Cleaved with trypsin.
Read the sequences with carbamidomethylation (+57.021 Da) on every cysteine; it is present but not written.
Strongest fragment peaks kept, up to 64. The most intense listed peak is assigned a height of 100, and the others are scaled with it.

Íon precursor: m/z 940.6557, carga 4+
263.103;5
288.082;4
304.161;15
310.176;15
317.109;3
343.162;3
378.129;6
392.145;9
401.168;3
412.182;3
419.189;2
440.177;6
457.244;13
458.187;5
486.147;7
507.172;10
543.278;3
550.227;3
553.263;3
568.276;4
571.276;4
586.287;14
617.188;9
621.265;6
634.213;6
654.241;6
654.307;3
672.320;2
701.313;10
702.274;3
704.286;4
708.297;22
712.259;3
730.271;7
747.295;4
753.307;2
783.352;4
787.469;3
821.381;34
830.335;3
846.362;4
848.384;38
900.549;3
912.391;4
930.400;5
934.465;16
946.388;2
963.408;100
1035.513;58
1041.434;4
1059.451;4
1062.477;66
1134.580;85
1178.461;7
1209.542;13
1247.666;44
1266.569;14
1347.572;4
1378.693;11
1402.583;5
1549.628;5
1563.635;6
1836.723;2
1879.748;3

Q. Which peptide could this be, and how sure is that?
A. GLGDDLTEEEIDDMIRDTDTDGSGFVDFDEFYK
Estimated confidence: 99%

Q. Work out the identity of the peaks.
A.
* 310.176 = y2 +YK
* 457.244 = y3 +F
* 586.287 = y4 +E
* 701.313 = y5 +D
* 848.384 = y6 +F
* 963.408 = y7 +D
* 1062.477 = y8 +V
* 1209.542 = y9 +F
* 1266.569 = y10 +G
* 343.162 = b4
* 458.187 = b5 +D
* 571.276 = b6 +L
* 672.320 = b7 +T
* 930.400 = b9 +EE
* 1059.451 = b10 +E
* 1402.583 = b13 +IDD
* 568.276 = y4-H2O
* 946.388 = y7-NH3
* 440.177 = b5-H2O
* 553.263 = b6-H2O
* 654.307 = b7-H2O
* 783.352 = b8-H2O
* 912.391 = b9-H2O
* 1041.434 = b10-H2O
* 543.278 = a6
* 263.103 = int DF
* 288.082 = int GDD
* 317.109 = int DGSG
* 378.129 = int DFD
* 392.145 = int FDE
* 401.168 = int LGDD
* 507.172 = int DFDE
Apparently also in the isolation window: GESDNMIVTILSAMDER (2+, m/z 940.94): y2 304.161, y3 419.189, y4 550.227, y5 621.265, b6 634.213, y6 708.297, b7 747.295, y7 821.381, b8 846.362, y8 934.465, y9 1035.513, y10 1134.580, y11 1247.666